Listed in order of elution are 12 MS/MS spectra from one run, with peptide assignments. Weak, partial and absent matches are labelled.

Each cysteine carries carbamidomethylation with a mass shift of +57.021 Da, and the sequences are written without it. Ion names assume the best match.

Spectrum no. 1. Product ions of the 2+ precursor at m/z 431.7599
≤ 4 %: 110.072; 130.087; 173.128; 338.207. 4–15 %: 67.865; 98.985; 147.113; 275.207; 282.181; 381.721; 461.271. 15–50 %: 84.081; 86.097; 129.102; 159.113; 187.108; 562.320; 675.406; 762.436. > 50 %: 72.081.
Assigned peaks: 72.081 immonium V; 86.097 immonium L/I; 129.102 y1-H2O; 762.436 y7; 159.113 a2; 187.108 b2; 84.081 immonium K-NH3; 562.320 y5; 675.406 y6; 147.113 y1; 275.207 y2; 381.721 y7²⁺; 461.271 y4; 282.181 b3-H2O; 130.087 y1-NH3; 338.207 y6²⁺
Ranking:
1. VSLTADKK as its M+1 isotope: 0.90
Intensity explained: 94%
Organism: Pseudomonas putida
Order not fixed by the main ion series: A5-D6

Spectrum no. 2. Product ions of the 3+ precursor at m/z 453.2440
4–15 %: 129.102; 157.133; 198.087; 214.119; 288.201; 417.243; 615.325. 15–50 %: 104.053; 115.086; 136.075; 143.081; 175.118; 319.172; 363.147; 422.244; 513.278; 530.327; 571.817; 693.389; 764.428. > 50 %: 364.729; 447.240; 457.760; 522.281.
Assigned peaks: 447.240 prec-H2O³⁺; 364.729 y6²⁺; 522.281 y9²⁺; 457.760 y8²⁺; 175.118 y1; 513.278 y9-H2O²⁺; 571.817 y10²⁺; 422.244 y7²⁺; 198.087 b2-H2O; 615.325 y11²⁺
Ranking:
1. QSVEADINGLRR: 0.90
Mass error: -0.6 ppm
Intensity explained: 56%
Order not fixed by the main ion series: I7-R11

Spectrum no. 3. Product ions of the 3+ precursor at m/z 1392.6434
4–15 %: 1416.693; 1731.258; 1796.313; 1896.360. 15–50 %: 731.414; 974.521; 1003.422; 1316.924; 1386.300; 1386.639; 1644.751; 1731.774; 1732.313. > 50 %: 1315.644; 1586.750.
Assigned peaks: 1315.644 y12; 1586.750 y30²⁺; 1386.639 prec-NH3³⁺; 1003.422 b10; 1386.300 prec-H2O³⁺; 974.521 y9; 1416.693 y13
Ranking:
1. LDGVAEESSN[Deamidated]GWNNAGTGHSALAELNYTPEDKDGNVNISK as its M+1 isotope: 0.55
2. another sequence or form: 0.45

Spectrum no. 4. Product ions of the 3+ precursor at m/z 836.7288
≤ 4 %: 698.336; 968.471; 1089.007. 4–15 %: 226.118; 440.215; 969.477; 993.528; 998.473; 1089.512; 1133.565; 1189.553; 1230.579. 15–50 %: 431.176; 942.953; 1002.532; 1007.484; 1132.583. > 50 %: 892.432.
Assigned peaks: 892.432 y16²⁺; 942.953 y17²⁺; 1007.484 y18²⁺; 1089.512 y19²⁺+i; 226.118 b3-H2O; 998.473 y18-H2O²⁺; 1230.579 y10; 1089.007 y19²⁺
Ranking:
1. VGSSYETPGQTGLSHALEHMMFK as its M+1 isotope: 0.60
2. another sequence or form: 0.40

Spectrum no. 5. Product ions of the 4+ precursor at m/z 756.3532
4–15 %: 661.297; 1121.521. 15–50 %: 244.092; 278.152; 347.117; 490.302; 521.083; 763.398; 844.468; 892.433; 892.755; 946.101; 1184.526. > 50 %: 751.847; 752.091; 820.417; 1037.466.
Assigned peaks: 751.847 prec-NH3⁴⁺; 752.091 prec-NH3⁴⁺+i; 1037.466 y8; 1184.526 y9; 278.152 y2; 347.117 b2; 892.433 y21³⁺; 661.297 y10²⁺
Ranking:
1. WCLAHHKENFLYTHFDEICEIMK as its M+1 isotope: 0.35
2. WCLAHHKENFLYTHFEDICEIMK as its M+1 isotope: 0.20
3. another sequence or form: 0.45

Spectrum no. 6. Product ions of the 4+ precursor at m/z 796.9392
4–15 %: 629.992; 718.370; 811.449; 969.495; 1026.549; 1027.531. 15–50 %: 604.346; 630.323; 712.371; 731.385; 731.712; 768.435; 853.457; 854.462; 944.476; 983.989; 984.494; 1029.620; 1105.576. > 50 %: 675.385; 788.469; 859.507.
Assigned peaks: 859.507 y9; 675.385 y7; 788.469 y8; 1105.576 b22²⁺; 768.435 b7; 604.346 y6; 1029.620 y11; 718.370 b21³⁺; 811.449 b15²⁺; 1026.549 b20²⁺
Ranking:
1. AELRGQIKPGDTLIEATSGNTGIALAMAAAIK as its M+3 isotope: 0.90
Intensity explained: 56%
Organism: Pseudomonas putida
Order not fixed by the main ion series: A1-I7, K8-E15, A16-N20, M27-K32

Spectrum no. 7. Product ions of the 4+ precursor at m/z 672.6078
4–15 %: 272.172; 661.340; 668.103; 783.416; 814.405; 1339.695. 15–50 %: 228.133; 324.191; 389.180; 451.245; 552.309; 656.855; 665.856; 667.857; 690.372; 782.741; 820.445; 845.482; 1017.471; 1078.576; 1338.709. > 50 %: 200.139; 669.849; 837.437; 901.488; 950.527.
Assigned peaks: 837.437 y6; 669.849 y10²⁺; 950.527 y7; 200.139 a2; 690.372 y5; 389.180 internal PYQ; 667.857 prec-H2O⁴⁺; 1338.709 y10; 324.191 b3-NH3; 1078.576 y8; 228.133 b2; 665.856 b14-H2O²⁺; 820.445 y22³⁺; 782.741 y21³⁺; 661.340 y10-NH3²⁺; 668.103 prec-NH3⁴⁺
Ranking:
1. QVLASEVAAHAGTIPYQIFCNLKR as its M+1 isotope: 0.90
Intensity explained: 72%
Organism: Pseudomonas putida
Order not fixed by the main ion series: Q1-V2, A4-I14, P15-Y16, C20-R24

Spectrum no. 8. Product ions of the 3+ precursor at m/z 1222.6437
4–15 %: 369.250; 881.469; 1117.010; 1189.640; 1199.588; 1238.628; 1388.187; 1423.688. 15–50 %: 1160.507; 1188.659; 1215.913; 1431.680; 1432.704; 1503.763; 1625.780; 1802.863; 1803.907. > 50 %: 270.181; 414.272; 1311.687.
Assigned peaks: 270.181 b3; 1188.659 y11; 1503.763 y14; 369.250 b4; 881.469 b16²⁺
Ranking:
1. AVVVLDENDKVLHSELVGEIADEPNYEAALAVLK as its M+3 isotope: 0.55
2. another sequence or form: 0.45

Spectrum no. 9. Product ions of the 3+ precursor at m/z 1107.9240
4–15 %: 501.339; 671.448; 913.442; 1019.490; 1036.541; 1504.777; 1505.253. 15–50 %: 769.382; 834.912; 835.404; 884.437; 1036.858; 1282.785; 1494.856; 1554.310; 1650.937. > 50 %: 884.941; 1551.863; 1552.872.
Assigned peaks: 1552.872 y16+i; 1551.863 y16; 884.941 b16²⁺+i; 1494.856 y15; 884.437 b16²⁺; 769.382 b14²⁺; 834.912 b15²⁺; 1650.937 y17; 1282.785 y13; 671.448 y7; 501.339 y5
Ranking:
1. LVVDAETDKVLGCHMVGPDAGEIIQGLGIALK as its M+3 isotope: 0.60
2. another sequence or form: 0.40

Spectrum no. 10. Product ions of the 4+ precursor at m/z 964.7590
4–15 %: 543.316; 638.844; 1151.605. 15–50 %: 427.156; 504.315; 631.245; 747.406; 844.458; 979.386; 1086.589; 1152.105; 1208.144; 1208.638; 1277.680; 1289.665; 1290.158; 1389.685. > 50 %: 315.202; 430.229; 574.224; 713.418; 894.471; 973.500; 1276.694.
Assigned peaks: 894.471 y8; 1276.694 y12; 747.406 y7; 1290.158 b23²⁺+i; 1208.638 b22²⁺+i; 504.315 y4; 1208.144 b22²⁺; 1289.665 b23²⁺; 1152.105 b21²⁺+i; 638.844 y12²⁺; 1151.605 b21²⁺
Ranking:
1. FVIDLNRPEDDKPLYVGATTGLYPATLFGGEPLFK as its M+2 isotope: 0.60
2. another sequence or form: 0.40

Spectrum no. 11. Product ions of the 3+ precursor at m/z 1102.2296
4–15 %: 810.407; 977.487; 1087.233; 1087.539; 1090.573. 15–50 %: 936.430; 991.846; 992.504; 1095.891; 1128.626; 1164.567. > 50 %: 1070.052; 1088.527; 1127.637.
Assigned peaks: 1088.527 b20²⁺; 1127.637 y10; 1070.052 y20²⁺; 1095.891 prec-NH3³⁺; 991.846 y27³⁺; 1164.567 b10; 936.430 b8; 810.407 b14²⁺
Ranking:
1. TLDTFRSDLDALRDAIAEGDGHQLLGVFTR as its M+2 isotope: 0.60
2. another sequence or form: 0.40

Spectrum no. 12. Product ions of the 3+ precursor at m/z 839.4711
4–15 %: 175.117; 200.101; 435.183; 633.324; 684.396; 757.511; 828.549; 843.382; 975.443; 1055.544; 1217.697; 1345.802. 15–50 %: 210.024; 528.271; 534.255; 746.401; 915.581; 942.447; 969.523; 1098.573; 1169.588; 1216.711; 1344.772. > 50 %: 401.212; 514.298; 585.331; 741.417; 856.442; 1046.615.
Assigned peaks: 915.581 y9; 942.447 b9; 828.549 y8; 843.382 b8; 200.101 b2; 757.511 y7
Ranking:
1. AQNESVDVVLVGAGIM[Oxidation]SATLAVLLK as its M+2 isotope: 0.90
Intensity explained: 11%
Organism: Pseudomonas putida
Order not fixed by the main ion series: A1-Q2, N3-V8, L10-M16, T19-K25

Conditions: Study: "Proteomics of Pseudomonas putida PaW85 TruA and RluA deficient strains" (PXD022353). The sample originates from Pseudomonas putida KT2440. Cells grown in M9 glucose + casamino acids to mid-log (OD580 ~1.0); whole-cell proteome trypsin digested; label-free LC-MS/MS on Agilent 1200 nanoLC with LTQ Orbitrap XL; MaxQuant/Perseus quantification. Sample conditions: strain: PaW85 (KT2440 isogenic); material: whole cells; genotype: truA deletion; medium: M9 glucose + casamino acids; time: mid-log phase. Digestion was done with trypsin. The spectra were recorded on LTQ Orbitrap XL.